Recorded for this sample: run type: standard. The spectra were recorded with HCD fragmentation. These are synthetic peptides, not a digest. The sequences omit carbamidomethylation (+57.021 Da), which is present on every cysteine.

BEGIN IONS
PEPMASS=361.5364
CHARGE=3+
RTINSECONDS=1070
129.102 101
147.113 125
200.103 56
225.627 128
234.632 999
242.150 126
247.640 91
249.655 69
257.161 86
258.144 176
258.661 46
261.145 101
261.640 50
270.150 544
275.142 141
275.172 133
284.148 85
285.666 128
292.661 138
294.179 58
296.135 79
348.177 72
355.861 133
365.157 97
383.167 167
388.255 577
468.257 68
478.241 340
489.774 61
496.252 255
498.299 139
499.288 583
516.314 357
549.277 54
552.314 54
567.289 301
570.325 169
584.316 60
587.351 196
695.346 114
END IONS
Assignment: SAHSIAQLQK, almost certain, 99%
Theoretical neutral mass: 1081.5880 Da | Error: -0.6 ppm | Intensity explained: 69% | Precursor neutral mass: 1081.587 Da
Labelled peaks: 499.288 [y4-NH3], 388.255 [y3], 516.314 [y4], 478.241 [b5-H2O], 567.289 [b6], 496.252 [b5], 587.351 [y5], 258.144 [y2-NH3], 570.325 [y5-NH3], 383.167 [b4], 275.142 [b6-H2O²⁺], 498.299 [y4-H2O], 275.172 [y2], 355.861 [precursor-NH3³⁺], 285.666 [y5-NH3²⁺], 242.150 [int QL], 147.113 [y1], 695.346 [b7], 129.102 [y1-H2O], 365.157 [b4-H2O], 257.161 [y2-H2O], 284.148 [b6²⁺], 296.135 [b3], 348.177 [b7²⁺], 468.257 [a5], 489.774 [y9-NH3²⁺], 294.179 [y5²⁺], 200.103 [int AQ], 549.277 [b6-H2O], 258.661 [y4²⁺]